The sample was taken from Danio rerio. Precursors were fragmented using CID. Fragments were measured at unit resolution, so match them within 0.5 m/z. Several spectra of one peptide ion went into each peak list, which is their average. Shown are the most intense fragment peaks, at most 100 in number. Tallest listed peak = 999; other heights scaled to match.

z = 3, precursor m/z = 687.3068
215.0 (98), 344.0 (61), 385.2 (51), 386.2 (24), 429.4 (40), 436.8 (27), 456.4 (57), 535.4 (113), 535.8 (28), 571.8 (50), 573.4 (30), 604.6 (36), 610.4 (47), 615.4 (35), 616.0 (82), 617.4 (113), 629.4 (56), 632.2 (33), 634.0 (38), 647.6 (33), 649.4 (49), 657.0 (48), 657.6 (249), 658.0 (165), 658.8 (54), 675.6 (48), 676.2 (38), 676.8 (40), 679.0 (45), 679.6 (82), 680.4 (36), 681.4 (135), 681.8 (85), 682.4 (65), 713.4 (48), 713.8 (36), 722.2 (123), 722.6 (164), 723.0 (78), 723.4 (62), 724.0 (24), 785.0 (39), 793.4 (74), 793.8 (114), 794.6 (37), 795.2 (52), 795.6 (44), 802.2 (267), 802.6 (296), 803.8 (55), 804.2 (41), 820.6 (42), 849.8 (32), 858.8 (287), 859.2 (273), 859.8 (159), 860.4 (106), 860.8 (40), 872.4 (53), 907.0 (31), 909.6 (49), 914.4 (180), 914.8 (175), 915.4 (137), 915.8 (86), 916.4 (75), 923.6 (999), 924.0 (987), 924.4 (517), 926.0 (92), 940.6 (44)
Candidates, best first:
- TIEIC(+57.02)EGDNGVLEC(+57.02)EHGK [good]
Modifications: carbamidomethylation on C5 and carbamidomethylation on C14
Backbone bonds with an ion: 8 of 17
Order not fixed by the main ion series: T1-I2, N9-V11, L12-K18
Identified fragments: y16++ (923.6), y14++ (802.6), y15++ (858.8), y12++ (657.6), y16-H2O++ (914.4), y13++ (722.6), precursor-H2O+++ (681.4), y14+++ (535.4), b5 (617.4), b2 (215.0), y16+++ (616.0), y11++ (629.4), y7 (872.4), y10++ (571.8)